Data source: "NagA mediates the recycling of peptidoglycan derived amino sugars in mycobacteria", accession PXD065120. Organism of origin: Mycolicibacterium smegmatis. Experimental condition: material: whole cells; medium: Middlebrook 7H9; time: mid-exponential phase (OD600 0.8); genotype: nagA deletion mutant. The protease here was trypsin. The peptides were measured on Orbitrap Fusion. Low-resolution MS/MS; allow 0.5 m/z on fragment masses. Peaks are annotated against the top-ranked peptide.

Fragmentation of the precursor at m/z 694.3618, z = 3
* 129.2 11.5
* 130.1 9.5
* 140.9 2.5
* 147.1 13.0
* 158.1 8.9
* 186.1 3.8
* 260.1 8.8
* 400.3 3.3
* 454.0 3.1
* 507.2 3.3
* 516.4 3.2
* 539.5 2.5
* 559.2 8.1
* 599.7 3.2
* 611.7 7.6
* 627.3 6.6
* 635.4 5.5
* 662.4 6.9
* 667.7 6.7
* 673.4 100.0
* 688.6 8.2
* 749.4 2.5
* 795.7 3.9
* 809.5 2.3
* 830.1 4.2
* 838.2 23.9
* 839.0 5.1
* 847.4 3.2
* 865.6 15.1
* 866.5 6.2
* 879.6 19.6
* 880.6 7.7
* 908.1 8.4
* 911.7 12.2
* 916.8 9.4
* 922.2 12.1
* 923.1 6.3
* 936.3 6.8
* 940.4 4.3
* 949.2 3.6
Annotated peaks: 147.1 y1, 260.1 y2, 186.1 b2, 809.5 b15++, 838.2 b16++, 559.2 b16+++, 911.7 b17++, 129.2 y1-H2O, 158.1 a2, 688.6 precursor-H2O+++
Suggested sequence: NAPLTRPRPGHADYAGM[Oxidation]LK, 90%
Mods: oxidation on M17
Chemical formula: C90H145N29O26S
Theoretical neutral mass: 2080.0636 Da
Precursor mass error: -0.0 ppm
Bonds covered: 5 of 18
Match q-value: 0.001
Protein: Chorismate synthase (aroC, A0QWQ9)
Order not fixed by the main ion series: N1-A2, P3-A15